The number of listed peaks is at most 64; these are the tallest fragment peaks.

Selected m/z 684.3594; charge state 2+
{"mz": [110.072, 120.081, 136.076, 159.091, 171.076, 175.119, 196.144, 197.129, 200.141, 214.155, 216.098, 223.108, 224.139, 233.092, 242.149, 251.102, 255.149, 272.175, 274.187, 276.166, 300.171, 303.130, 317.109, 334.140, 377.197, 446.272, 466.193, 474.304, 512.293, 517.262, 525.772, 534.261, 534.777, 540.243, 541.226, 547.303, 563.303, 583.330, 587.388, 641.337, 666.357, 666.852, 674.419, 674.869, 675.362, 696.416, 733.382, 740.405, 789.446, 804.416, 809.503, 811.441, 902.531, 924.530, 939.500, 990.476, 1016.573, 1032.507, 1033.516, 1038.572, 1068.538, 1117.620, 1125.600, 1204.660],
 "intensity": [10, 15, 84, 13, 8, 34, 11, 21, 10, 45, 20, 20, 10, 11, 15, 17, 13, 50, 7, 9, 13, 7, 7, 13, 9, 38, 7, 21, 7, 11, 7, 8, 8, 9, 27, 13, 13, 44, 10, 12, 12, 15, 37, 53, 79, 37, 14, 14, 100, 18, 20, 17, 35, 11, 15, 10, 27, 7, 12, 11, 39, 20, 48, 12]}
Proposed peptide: WIEQAVEHSLR, 99%
Formula: C61H94N18O18
Monoisotopic mass: 1366.6993 Da
Cleavages seen: 7 of 10
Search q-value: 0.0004
From protein: Aldo/keto reductase (Pden_5044, A1BC60)
Protein positions: 103-113
Organism: Paracoccus denitrificans
Order not shown by the fragments: W1-I2, H8-L10
Fragment annotation: 272.175 a2; 1068.538 y9; 175.119 y1; 811.441 y7; 939.500 y8; 740.405 y6; 159.091 imm. W; 300.171 b2; 641.337 y5; 110.072 imm. H; 540.243 b4-NH3; 534.777 y9++; 512.293 y4; 525.772 y9-H2O++
Another precursor seems to contribute: M[+15.9949]DDGEAWAVAMR, charge 2, m/z 684.29; its peaks: 377.197 y3; 547.303 y5; 733.382 y6; 804.416 y7; 990.476 y9

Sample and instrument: The sample is from Paracoccus denitrificans SD1. Experimental condition: material: cells. The proteins underwent trypsin digestion. Spectra were acquired by HCD fragmentation; the instrument was Orbitrap Exploris 480.